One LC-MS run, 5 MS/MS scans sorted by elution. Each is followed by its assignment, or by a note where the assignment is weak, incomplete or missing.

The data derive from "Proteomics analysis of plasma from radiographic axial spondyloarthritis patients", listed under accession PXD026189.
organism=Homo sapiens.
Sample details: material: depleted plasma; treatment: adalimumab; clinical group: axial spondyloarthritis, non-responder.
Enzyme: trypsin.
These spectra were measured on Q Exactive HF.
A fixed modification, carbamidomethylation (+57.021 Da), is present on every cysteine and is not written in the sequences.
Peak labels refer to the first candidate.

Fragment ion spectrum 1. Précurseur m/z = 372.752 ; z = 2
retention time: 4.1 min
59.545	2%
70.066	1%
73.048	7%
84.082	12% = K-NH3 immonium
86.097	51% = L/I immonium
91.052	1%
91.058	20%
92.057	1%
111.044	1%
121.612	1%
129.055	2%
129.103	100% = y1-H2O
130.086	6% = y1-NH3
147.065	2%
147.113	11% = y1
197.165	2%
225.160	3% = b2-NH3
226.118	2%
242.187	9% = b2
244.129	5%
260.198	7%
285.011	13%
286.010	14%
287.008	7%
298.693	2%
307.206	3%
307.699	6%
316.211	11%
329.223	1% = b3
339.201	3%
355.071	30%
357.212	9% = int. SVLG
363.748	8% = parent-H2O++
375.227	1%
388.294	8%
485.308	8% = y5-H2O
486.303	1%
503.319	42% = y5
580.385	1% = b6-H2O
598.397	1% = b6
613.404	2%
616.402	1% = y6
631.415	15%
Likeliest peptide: KLSVLGK
Assignment confidence: 10%
Alternatives: KISVLGK (confidence 10%); KITVGVK (confidence 10%); KLAAITK (confidence 10%)

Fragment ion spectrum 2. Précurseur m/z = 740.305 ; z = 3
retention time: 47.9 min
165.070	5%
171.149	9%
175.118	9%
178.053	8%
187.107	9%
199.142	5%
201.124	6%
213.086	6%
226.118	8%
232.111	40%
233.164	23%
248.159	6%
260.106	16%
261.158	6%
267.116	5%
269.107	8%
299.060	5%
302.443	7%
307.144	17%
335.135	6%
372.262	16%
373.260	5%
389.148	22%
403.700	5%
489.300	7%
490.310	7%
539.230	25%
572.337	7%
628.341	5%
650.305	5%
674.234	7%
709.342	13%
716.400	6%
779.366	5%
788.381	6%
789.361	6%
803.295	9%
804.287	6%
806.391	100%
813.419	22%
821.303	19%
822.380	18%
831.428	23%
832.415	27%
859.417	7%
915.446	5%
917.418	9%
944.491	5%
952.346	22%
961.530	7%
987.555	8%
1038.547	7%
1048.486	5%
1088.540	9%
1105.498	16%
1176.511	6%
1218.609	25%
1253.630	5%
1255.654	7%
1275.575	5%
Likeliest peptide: no peptide assigned
Some peaks fit a peptide that may have been co-isolated: MHSM[Oxidation]NGFMYGNQPGLTMCK, 3+, precursor 740.64. Ions: b2 269.107, y2 307.144, y4 539.230, b6 674.234, y6 709.342, y7 806.391, b7 821.303, b8 952.346, y9 1048.486

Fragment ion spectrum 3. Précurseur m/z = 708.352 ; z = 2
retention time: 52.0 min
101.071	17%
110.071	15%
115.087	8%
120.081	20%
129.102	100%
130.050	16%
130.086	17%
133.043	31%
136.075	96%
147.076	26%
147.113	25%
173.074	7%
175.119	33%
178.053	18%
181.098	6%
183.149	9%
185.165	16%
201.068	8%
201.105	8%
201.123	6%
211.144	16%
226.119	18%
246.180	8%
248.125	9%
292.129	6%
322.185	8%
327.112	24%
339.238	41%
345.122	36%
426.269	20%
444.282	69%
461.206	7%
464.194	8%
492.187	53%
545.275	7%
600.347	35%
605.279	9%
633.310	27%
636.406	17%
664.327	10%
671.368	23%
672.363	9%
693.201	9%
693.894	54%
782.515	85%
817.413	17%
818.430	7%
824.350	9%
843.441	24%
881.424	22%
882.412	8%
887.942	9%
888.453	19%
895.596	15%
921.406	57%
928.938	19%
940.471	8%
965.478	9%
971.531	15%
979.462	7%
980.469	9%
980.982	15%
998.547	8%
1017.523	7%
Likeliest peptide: no confident match

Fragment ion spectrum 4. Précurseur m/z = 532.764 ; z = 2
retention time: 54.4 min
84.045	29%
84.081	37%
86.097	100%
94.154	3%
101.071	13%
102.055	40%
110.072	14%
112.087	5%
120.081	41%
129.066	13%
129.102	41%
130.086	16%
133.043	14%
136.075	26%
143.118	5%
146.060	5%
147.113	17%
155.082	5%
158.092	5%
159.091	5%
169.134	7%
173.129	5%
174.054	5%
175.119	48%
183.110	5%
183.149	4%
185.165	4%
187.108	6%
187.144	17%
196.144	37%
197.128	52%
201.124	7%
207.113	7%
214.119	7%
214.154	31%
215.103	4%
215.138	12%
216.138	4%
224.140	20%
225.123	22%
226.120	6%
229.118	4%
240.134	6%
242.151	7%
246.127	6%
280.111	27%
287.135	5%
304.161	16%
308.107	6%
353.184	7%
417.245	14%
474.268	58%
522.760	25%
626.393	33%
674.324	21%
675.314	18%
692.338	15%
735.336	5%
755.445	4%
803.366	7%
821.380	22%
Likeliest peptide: none found

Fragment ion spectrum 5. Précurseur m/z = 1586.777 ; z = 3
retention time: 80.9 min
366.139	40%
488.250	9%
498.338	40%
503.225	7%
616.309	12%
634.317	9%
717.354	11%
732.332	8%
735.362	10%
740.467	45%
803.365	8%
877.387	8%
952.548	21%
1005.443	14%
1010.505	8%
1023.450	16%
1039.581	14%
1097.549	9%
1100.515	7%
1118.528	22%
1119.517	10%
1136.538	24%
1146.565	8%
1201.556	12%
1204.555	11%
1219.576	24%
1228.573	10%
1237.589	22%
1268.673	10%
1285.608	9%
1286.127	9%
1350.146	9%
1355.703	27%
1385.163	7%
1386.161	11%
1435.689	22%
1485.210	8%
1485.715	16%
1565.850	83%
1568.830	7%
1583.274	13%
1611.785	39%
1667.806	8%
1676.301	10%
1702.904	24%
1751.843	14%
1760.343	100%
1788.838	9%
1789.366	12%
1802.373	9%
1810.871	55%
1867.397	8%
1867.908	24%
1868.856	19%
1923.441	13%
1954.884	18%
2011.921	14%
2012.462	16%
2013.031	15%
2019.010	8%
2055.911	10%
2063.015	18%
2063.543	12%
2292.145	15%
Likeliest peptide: not identified